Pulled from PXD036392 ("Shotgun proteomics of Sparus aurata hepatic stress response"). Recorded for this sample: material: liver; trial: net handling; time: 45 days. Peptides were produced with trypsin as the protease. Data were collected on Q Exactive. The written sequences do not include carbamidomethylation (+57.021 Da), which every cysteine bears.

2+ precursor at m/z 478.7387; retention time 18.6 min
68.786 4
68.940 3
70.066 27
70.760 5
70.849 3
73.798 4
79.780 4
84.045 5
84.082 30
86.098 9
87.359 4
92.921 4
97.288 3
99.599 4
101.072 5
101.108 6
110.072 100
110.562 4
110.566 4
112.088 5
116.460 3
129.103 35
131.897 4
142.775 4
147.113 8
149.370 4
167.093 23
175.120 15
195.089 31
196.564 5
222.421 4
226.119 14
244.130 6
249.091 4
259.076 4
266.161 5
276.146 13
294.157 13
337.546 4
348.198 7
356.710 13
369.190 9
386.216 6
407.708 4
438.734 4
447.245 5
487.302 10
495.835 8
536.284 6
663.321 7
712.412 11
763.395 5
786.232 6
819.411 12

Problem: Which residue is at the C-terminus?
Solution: R, arginine.

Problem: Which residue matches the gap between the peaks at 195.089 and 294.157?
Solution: The gap comes to 99.068. The residue that fits is valine (V), residue mass 99.068.

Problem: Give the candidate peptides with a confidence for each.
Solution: HGVYNPNR, 95%

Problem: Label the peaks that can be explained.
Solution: 175.120 = y1, 386.216 = y3, 663.321 = y5, 819.411 = y7, 195.089 = b2, 294.157 = b3, 369.190 = y3-17, 276.146 = b3-18, 167.093 = a2, 266.161 = a3, 70.066 = imm(P), 110.072 = imm(H), 112.088 = imm(R-17)